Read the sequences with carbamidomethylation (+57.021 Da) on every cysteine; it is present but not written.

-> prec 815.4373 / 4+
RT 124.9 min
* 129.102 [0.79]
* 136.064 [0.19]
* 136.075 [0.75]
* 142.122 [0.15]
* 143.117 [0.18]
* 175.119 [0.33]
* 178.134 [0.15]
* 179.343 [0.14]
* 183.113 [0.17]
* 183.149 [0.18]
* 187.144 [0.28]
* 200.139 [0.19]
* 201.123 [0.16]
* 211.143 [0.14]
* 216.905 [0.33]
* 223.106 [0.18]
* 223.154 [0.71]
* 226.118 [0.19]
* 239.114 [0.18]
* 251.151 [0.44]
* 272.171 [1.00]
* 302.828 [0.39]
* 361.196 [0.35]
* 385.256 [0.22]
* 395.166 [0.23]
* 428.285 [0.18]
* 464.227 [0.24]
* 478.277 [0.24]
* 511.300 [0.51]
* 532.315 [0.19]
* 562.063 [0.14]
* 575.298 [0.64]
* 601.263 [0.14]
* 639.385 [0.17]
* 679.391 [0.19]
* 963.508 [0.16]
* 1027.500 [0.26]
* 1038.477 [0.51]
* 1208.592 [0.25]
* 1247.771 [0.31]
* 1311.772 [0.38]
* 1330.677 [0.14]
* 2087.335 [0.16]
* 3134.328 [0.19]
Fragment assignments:
y1 +R	175.119
y5	575.298
y12	1311.772
b2 +HI	251.151
b4 +QV	478.277
b10	1038.477
b12 +LG	1208.592
y5-CH4SO	511.300
b3-H2O	361.196
a2	223.154
int. PQHT	464.227
Imm-Y	136.075
Peptide candidates:
1. HIQVTGSEGELGIYPQHTPLLTAIKPGM(ox)VR | low, 60%

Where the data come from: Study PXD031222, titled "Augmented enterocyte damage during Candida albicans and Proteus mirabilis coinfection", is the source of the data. Organisms in this study: Candida albicans and Proteus mirabilis HI4320. Experimental condition: strain: HI4320; medium: KBM cell culture medium; treatment: none (unconditioned medium); time: 5 h. For digestion, trypsin was used. The spectra were recorded on Q Exactive HF.